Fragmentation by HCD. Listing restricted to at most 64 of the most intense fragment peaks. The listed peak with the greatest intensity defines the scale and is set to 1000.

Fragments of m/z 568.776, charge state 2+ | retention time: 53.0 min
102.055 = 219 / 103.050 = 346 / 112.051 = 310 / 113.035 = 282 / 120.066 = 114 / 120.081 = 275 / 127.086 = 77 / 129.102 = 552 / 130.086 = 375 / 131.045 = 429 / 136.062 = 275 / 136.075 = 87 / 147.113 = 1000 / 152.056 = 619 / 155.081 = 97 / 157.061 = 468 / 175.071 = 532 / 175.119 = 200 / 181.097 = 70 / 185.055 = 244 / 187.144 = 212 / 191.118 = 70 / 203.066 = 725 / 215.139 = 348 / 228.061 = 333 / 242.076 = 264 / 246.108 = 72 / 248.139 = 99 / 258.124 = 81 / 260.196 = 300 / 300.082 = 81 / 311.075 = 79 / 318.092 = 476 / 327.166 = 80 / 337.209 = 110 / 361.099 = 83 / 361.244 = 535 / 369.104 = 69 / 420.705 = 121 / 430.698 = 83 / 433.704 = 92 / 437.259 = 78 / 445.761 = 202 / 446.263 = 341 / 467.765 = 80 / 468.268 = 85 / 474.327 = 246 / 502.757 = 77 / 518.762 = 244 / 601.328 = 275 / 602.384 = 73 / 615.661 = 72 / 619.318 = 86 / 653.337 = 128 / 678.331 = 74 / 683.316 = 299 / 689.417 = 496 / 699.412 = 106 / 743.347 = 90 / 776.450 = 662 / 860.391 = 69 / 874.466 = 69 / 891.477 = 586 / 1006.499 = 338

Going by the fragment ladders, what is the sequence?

The precursor at m/z 568.776, charge 2+, has a neutral mass of 1135.537 Da.

The y series goes from the C-terminus, and its starting value is water plus a proton (19.018):
y1 147.113: +128.095 = K
y2 260.196: +113.083 = L/I
y3 361.244: +101.048 = T
y4 474.327: +113.083 = L/I
y5 602.384: +128.057 = Q
y6 689.417: +87.033 = S
y7 776.450: +87.033 = S
y8 891.477: +115.027 = D
y9 1006.499: +115.022 = D
Delta mass, final y ion to intact peptide (MH+): 130.05 = S with the terminal +43.01

We read the b series from the N-terminus, starting from a proton (1.007):
b1 131.045: +130.038 = S with the terminal +43.01
b3 361.099: +230.054 = a gap consistent with D + D

Matched peptide: [+43.0058]-SDDSSQLTIK. Calculated mass: 1135.536 Da. Telling L from I takes more than these masses.

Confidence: 0.99
Peaks accounted for: 103.050: a1, 129.102: y1-H2O, 130.086: y1-NH3, 131.045: b1, 147.113: y1, 228.061: b2-H2O, 260.196: y2, 300.082: internal DDS-H2O, 318.092: internal DDS, 361.099: b3, 361.244: y3, 474.327: y4, 602.384: y5, 689.417: y6, 776.450: y7, 891.477: y8, 1006.499: y9